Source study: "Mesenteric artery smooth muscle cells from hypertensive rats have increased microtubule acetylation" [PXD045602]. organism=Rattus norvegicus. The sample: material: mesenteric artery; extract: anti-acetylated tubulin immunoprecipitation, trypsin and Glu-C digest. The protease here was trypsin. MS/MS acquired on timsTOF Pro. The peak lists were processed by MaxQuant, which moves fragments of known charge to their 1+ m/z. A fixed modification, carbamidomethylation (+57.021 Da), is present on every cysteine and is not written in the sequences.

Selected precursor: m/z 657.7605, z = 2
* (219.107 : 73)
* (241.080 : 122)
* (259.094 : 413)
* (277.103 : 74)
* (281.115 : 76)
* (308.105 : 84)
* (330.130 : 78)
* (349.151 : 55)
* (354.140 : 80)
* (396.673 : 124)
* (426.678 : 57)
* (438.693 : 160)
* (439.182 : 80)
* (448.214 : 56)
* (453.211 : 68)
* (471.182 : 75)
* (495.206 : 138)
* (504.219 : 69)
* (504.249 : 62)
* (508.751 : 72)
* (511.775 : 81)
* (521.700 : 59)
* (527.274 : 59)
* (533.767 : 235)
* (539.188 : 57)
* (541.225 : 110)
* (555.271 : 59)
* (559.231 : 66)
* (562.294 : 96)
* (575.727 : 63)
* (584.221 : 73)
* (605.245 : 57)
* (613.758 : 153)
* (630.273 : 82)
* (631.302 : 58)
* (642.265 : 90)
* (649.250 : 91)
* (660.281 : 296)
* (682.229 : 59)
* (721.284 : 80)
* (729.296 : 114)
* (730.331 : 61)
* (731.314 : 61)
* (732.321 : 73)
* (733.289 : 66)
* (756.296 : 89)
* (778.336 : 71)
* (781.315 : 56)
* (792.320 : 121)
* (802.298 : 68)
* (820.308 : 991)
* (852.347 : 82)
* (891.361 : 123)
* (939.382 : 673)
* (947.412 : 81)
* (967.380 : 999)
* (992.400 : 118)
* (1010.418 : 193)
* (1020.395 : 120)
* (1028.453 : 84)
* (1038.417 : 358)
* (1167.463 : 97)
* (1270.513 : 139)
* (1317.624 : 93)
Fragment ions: 277.103 [y2 +EE], 495.206 [y4 +FA], 756.296 [y6 +TC], 559.231 [b5], 660.281 [b6 +T], 820.308 [b7 +C], 967.380 [b8 +F], 1038.417 [b9 +A], 1167.463 [b10 +E], 259.094 [y2-H2O], 330.130 [y3-H2O], 541.225 [b5-H2O], 642.265 [b6-H2O], 802.298 [b7-H2O], 1020.395 [b9-H2O], 575.727 [b10-NH3^2], 792.320 [a7], 939.382 [a8], 1010.418 [a9], 649.250 [p-NH3^2], 308.105 [CF internal]
Sequences that fit:
1. ADDKETCFAEE, 0.99
Modifications: only the fixed ones
Calculated monoisotopic mass: 1313.5082 Da
Precursor error: -1.3 ppm
Protein: Albumin (ALB, P02768)
Residues: 585-595
Taxon: Homo sapiens
Observed mass: 1313.506 Da
Residues whose order the peaks leave open: A1-E5